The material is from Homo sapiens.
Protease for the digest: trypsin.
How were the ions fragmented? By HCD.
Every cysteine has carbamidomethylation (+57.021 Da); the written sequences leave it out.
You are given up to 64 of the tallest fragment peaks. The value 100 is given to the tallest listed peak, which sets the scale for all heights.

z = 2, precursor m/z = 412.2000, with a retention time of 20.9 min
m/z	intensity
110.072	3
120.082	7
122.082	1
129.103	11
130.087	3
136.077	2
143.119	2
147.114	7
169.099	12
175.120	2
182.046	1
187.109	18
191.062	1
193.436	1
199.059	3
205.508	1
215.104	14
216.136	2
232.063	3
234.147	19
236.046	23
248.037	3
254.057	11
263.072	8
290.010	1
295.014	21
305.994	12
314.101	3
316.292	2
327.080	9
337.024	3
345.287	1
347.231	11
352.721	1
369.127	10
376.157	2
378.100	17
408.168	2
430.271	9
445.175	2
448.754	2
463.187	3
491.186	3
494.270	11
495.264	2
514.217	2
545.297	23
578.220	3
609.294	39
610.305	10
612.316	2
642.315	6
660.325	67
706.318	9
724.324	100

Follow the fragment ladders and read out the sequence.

The neutral mass of the precursor (m/z 412.2000, 2+) is 822.385 Da.

From the C-terminus, the y series, with water plus one proton (19.018) as its origin:
y1 147.114: +128.096 = K
y2 234.147: +87.033 = S
y3 347.231: +113.084 = L/I
y4 494.270: +147.039 = M(+15.99)
y5 609.294: +115.024 = D
y6 724.324: +115.030 = D
Gap between the last y ion and the whole peptide (MH+): 99.07 = V

Answer: the peptide is VDDM[Oxidation]LSK, with calculated mass 822.379 Da. Telling L from I takes more than these masses.

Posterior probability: 0.99
Peak identities:
y1-H2O 129.103
y1-NH3 130.087
y1 147.114
a2 187.109
b2 215.104
y2-H2O 216.136
y2 234.147
internal-DM[Oxidation] 263.072
y3 347.231
internal-DM[Oxidation]L 376.157
internal-DDM[Oxidation] 378.100
y4-CH4SO 430.271
internal-DM[Oxidation]LS 463.187
internal-DDM[Oxidation]L 491.186
y4 494.270
y5-CH4SO 545.297
y5 609.294
y6-CH4SO 660.325
y6-H2O 706.318
y6 724.324